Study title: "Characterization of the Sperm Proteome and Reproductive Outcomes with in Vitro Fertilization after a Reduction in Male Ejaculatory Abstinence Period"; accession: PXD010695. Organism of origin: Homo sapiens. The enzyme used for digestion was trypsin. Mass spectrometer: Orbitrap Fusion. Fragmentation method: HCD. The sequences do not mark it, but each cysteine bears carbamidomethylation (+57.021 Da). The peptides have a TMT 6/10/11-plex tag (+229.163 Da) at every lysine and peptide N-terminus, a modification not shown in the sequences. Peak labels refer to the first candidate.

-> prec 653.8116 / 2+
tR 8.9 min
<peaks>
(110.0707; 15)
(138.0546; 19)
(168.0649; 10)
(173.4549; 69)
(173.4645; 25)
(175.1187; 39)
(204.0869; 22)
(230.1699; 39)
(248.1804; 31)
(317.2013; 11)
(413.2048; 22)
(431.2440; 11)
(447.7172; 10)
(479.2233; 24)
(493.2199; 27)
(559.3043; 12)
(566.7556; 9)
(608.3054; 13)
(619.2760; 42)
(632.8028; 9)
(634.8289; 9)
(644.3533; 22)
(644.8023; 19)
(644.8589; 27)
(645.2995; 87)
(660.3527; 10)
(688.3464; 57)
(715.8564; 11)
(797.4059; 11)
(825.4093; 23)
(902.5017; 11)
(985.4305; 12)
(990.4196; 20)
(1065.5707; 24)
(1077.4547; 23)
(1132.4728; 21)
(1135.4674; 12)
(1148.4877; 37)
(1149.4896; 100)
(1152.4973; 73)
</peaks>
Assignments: 175.1187 y1 | 619.2760 y4 | 990.4196 y7 | 317.2013 b1 | 431.2440 b2 | 559.3043 b3 | 688.3464 b4 | 825.4093 b5 | 413.2048 b5++ | 985.4305 b6 | 493.2199 b6++ | 566.7556 b7++ | 660.3527 a4 | 797.4059 a5 | 644.8023 p-H2O++ | 645.2995 p-NH3++ | 110.0707 immonium H | 230.1699 cleaved tag
Peptide: SNQEHCFR 99%
Modifications: only the fixed ones
Error: -0.0 ppm
Share of listed intensity explained: 44%
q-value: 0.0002
Protein match: Cilia- and flagella-associated protein 43 (CFAP43, Q8NDM7)
Residues: 186-193
Residues the ladder does not order: none